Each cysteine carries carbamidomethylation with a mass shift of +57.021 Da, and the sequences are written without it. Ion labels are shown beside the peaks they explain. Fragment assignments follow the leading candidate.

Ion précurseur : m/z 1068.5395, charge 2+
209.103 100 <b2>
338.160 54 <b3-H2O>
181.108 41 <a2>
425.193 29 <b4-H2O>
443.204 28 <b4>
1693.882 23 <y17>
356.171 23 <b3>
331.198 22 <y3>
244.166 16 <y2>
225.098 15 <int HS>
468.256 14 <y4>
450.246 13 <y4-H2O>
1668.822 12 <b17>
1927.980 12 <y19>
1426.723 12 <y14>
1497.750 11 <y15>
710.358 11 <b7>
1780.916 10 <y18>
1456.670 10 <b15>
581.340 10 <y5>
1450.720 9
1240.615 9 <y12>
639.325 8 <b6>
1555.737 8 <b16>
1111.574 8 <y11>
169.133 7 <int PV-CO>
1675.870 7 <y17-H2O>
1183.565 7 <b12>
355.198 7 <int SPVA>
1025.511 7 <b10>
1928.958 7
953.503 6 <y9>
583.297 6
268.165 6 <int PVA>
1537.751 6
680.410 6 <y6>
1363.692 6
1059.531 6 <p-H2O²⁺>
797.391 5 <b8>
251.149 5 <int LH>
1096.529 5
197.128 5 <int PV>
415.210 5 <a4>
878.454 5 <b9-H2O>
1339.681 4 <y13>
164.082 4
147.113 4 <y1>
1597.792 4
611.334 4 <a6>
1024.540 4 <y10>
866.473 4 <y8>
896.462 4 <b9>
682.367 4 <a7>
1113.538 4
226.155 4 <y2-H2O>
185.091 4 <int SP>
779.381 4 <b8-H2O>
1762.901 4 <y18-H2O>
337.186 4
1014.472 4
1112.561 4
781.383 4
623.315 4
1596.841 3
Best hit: HAFSPVASVESASGEVLHSPK
Posterior probability: 0.99
Alternative assignments: none close
Calculated monoisotopic mass: 2135.0647 Da; Explained intensity: 90%; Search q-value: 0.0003; Residues whose order the peaks leave open: H1-A2, P5-V6, G14-E15

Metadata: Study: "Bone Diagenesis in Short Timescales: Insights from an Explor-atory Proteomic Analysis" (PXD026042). The sample under study is from Rattus rattus. Recorded for this sample: material: limb bone; extract: acid-insoluble guanidine hydrochloride extract. Peptides were generated by digestion with trypsin. MS/MS acquired on Q Exactive HF.